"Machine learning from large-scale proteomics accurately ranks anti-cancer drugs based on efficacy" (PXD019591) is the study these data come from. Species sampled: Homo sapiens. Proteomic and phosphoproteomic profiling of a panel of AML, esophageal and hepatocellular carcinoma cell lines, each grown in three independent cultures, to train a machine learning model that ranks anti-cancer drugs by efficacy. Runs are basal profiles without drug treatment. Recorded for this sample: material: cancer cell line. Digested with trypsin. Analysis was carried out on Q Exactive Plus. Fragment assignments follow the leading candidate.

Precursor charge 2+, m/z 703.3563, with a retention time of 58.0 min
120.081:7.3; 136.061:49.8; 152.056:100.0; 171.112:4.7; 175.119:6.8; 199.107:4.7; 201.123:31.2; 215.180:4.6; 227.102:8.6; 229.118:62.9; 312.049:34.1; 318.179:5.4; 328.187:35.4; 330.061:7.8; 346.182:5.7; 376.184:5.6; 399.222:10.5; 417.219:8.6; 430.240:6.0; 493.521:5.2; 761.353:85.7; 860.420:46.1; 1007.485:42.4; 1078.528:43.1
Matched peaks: Imm-F at 120.08 | int(VA) at 171.11 | y_1 at 175.12 | a_2 at 201.12 | b_2 at 229.12 | int(VAF) at 318.18 | b_3 at 328.19 | y_3 at 346.18 | b_4 at 399.22 | y_4 at 417.22 | y_7 at 761.35 | y_8 at 860.42 | y_9 at 1007.49 | y_10 at 1078.53
Proposed sequence: N[+0.9840]LVAFVSQEAGNR (secure, 98%)
Monoisotopic mass: 1404.6997 Da | Explained intensity: 64% | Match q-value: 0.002 | Species: Homo sapiens | Measured neutral mass: 1404.698 Da